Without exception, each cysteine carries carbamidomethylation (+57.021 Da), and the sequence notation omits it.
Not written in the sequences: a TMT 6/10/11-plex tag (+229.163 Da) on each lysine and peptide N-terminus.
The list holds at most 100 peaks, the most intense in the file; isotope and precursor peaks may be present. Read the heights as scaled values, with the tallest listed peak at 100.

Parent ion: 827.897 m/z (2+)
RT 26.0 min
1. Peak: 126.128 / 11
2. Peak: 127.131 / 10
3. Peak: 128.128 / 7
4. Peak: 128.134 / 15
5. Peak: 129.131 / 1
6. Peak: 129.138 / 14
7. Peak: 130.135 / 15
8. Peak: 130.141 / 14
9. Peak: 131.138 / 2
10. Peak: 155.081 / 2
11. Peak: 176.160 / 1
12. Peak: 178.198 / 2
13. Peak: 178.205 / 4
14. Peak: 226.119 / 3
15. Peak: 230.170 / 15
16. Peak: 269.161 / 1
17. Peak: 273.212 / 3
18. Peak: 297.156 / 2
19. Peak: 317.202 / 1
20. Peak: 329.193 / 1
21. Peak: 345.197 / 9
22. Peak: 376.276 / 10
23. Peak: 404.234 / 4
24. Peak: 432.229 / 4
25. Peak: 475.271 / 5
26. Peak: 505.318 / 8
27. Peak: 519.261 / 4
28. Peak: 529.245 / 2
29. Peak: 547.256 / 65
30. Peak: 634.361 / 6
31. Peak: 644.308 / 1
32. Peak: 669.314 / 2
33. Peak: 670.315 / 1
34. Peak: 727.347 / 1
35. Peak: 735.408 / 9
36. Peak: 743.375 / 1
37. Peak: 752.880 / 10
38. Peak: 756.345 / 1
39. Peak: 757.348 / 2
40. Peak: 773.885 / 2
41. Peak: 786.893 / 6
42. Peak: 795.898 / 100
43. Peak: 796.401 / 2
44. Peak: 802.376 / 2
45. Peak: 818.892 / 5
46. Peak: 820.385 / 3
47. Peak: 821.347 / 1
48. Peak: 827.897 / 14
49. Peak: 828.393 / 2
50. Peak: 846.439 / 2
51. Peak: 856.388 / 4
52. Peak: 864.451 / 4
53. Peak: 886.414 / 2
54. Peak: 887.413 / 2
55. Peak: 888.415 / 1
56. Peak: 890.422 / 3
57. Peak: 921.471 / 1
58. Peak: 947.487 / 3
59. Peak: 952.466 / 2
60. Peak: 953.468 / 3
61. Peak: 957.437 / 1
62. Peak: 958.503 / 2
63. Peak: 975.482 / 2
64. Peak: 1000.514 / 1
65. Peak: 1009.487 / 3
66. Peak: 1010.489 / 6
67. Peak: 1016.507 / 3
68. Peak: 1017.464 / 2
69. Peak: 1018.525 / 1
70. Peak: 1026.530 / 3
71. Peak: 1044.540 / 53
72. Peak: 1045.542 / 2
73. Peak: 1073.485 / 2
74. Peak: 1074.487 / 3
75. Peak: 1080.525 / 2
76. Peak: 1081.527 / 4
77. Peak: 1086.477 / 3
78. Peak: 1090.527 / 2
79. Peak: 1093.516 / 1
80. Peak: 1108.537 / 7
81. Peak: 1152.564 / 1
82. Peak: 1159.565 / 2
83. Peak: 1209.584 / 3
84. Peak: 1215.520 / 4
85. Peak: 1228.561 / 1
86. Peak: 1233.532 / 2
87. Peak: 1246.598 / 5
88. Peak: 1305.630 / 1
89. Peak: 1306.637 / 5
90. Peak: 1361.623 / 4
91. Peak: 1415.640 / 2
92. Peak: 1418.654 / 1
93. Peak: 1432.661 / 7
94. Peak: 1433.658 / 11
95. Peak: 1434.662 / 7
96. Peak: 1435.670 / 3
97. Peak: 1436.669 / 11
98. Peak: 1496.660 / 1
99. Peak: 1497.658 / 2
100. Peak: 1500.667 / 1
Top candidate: DSDPM[Oxidation]ETEEK
Estimated probability: 99%
PTMs: oxidation on M5 | Explained intensity: 72% | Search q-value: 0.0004 | Protein's organism: Mus musculus | Order not shown by the fragments: none
Ion assignments:
795.898 parent-CH4SO^2
547.256 b3
1044.540 y7-CH4SO
230.170 intact tag
130.135 reporter
128.134 reporter
129.138 reporter
827.897 parent^2
130.141 reporter
126.128 reporter
127.131 reporter
376.276 y1
735.408 y4
345.197 b1
505.318 y2
1108.537 y7
128.128 reporter
634.361 y3
1246.598 y9-CH4SO
818.892 parent-H2O^2
864.451 y5
404.234 a2
432.229 b2
519.261 a3
856.388 b6-CH4SO
1215.520 b9-CH4SO
1086.477 b8-CH4SO
947.487 y6-CH4SO
846.439 y5-H2O
1159.565 y8-CH4SO
529.245 b3-H2O
828.393 parent^2 isotope
131.138 reporter
1045.542 y7-CH4SO isotope
1090.527 y7-H2O
796.401 parent-CH4SO^2 isotope
644.308 b4
957.437 b7-CH4SO
129.131 reporter
317.202 a1
727.347 b5-CH4SO

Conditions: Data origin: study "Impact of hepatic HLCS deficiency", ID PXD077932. Source species: Mus musculus. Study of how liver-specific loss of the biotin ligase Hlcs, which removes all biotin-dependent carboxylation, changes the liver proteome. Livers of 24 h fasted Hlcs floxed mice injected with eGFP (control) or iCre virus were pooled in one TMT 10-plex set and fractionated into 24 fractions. Sample conditions: run type: fraction series; material: liver; genotype: Hlcs floxed; time: 24 h fasted; tmt mix: eGFP-injected control and iCre-injected Hlcs liver knockout; fraction: 19. Digestion of the proteins employed trypsin. Measured on Orbitrap Fusion Lumos (HCD).